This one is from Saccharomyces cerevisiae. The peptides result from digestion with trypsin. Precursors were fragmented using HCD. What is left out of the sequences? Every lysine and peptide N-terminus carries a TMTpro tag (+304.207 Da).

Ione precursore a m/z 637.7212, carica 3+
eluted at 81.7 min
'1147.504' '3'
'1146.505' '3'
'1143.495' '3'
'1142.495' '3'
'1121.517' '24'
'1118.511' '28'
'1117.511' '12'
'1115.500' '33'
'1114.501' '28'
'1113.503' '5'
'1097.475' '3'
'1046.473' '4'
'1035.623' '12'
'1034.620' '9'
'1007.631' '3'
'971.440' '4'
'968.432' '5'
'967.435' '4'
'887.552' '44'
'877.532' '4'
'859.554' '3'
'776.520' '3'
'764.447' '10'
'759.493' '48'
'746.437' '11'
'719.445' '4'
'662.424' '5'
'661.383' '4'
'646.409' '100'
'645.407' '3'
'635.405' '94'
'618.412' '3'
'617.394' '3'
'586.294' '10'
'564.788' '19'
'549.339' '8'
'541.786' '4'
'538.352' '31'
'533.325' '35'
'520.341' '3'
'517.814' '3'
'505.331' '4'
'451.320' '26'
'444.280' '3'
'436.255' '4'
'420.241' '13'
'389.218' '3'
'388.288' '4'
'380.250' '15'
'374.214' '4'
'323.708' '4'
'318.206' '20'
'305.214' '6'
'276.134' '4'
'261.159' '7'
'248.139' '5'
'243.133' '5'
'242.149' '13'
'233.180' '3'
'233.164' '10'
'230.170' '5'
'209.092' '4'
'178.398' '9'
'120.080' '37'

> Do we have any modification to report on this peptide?
None.

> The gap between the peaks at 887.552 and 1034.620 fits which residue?
Between the peaks lies a gap of 147.068, matching phenylalanine (F), for which the residue mass is 147.068.

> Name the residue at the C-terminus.
Lysine, K.

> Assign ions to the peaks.
* 451.320 = y1
* 538.352 = y2
* 635.405 = y3
* 318.206 = y3 2+
* 764.447 = y4
* 877.532 = y5
* 420.241 = b1
* 533.325 = b2
* 646.409 = b3
* 759.493 = b4
* 887.552 = b5
* 1034.620 = b6
* 520.341 = y2-H2O
* 617.394 = y3-H2O
* 746.437 = y4-H2O
* 374.214 = y4-NH3 2+
* 505.331 = a2
* 618.412 = a3
* 859.554 = a5
* 233.164 = int. FL-CO
* 242.149 = int. IQ
* 243.133 = int. LE
* 248.139 = int. QF-CO
* 261.159 = int. FL
* 276.134 = int. QF
* 389.218 = int. IQF
* 120.080 = imm. F
* 305.214 = tag ion
* 1035.623 = b6 M+1

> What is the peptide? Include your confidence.
DILIQFLEPSK
Conf.: firm
Competing matches: none

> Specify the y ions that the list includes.
y1, y2, y3, y4 and y5.

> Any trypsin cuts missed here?
None.

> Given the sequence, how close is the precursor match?
Error +2.3 ppm vs. calculated m/z 637.7197.